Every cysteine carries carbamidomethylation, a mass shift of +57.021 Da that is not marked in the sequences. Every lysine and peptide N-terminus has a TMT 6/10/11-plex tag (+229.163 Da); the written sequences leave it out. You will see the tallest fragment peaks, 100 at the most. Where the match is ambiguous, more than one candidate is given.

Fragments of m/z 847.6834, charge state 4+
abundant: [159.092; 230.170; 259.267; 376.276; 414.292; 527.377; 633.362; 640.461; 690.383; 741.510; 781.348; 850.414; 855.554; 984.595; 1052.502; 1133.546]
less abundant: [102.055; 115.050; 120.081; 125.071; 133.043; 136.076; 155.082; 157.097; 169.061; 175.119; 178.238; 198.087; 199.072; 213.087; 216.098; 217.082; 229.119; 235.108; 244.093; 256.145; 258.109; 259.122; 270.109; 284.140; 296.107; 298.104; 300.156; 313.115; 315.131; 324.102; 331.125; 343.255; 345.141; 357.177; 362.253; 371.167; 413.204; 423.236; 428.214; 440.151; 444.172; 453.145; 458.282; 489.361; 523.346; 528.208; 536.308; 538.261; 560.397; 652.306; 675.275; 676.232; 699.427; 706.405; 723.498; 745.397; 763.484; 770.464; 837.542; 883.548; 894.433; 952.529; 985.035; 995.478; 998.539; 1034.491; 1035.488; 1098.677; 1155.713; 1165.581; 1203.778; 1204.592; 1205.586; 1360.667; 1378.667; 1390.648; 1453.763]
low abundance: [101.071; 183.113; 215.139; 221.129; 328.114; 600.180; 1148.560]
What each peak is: 101.071 immonium Q; 102.055 immonium E; 120.081 immonium F; 133.043 immonium C(cam); 136.076 immonium Y; 175.119 y1; 230.170 whole tag; 300.156 int. ELG; 313.115 int. NDT-H2O; 315.131 int. GQE; 331.125 int. NDT; 343.255 b1; 345.141 int. TNE; 357.177 int. NEL; 414.292 b2; 423.236 y3; 428.214 int. ELGQ; 440.151 int. YEM[Oxidation]; 453.145 int. CYE; 527.377 b3; 538.261 y4; 600.180 int. CYEM[Oxidation]; 640.461 b4; 652.306 y5; 723.498 b5-H2O; 741.510 b5; 781.348 y6; 837.542 b6-H2O; 855.554 b6; 894.433 y7; 984.595 b7; 995.478 y8; 1034.491 y9-H2O; 1052.502 y9; 1148.560 y10-NH3; 1165.581 y10
Likeliest peptide: LALITNELGQEVLCYEM[Oxidation]LGTIENDTFR (0.99)
Elemental formula: C145[13C]4H240N35[15N]O49S2; Mass error: +3.1 ppm; Explained intensity: 45%; Protein: Sporulation protein YpeB (ypeB, P38490); Residues: 398-424

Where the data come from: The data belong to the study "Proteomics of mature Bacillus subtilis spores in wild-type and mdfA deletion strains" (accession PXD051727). This one is from Bacillus subtilis PY79. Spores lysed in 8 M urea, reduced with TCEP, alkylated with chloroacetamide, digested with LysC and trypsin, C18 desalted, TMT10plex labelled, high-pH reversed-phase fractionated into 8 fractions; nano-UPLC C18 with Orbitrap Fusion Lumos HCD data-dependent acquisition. Sample details: strain: PY79; material: mature spores; extract: high pH reversed-phase peptide fraction; fraction: 4. The proteins underwent trypsin digestion.